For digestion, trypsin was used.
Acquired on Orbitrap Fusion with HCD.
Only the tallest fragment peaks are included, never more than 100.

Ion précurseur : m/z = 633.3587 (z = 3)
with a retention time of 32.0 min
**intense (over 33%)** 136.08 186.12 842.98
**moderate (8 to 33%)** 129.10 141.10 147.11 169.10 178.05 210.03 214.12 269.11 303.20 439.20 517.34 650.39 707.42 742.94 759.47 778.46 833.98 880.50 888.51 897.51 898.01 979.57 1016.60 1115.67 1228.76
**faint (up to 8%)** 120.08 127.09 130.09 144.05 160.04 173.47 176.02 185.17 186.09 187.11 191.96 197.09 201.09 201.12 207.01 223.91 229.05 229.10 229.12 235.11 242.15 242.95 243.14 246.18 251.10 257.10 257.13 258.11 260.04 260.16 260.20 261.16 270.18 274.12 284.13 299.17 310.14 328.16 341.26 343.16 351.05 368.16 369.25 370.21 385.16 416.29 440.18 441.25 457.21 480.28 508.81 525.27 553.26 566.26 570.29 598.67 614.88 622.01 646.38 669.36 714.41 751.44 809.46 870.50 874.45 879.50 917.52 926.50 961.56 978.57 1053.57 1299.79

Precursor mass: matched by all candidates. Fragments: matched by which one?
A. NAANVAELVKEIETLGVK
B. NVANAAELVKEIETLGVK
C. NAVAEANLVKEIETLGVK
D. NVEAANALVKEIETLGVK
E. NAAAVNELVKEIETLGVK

D

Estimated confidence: near certain
Peak identities: 129.10 -> y1-18 | 130.09 -> y1-17 | 147.11 -> y1 | 186.09 -> int(AN) | 186.12 -> a2 | 197.09 -> b2-17 | 201.09 -> int(EA) | 201.12 -> int(VE-28) | 214.12 -> b2 | 229.12 -> int(VE) | 243.14 -> int(EI) | 246.18 -> y2 | 257.13 -> int(AAN) | 270.18 -> int(LGV) | 299.17 -> int(NAL) | 303.20 -> y3 | 328.16 -> int(AANA) | 341.26 -> int(LVK) | 343.16 -> b3 | 370.21 -> int(ANAL) | 416.29 -> y4 | 508.81 -> y9(2+) | 517.34 -> y5 | 614.88 -> y11(2+) | 646.38 -> y6 | 707.42 -> y13(2+) | 742.94 -> y14(2+) | 759.47 -> y7 | 778.46 -> y15(2+) | 833.98 -> y16-18(2+) | 842.98 -> y16(2+) | 870.50 -> y8-18 | 888.51 -> y8 | 1016.60 -> y9 | 1115.67 -> y10 | 1228.76 -> y11 | 1299.79 -> y12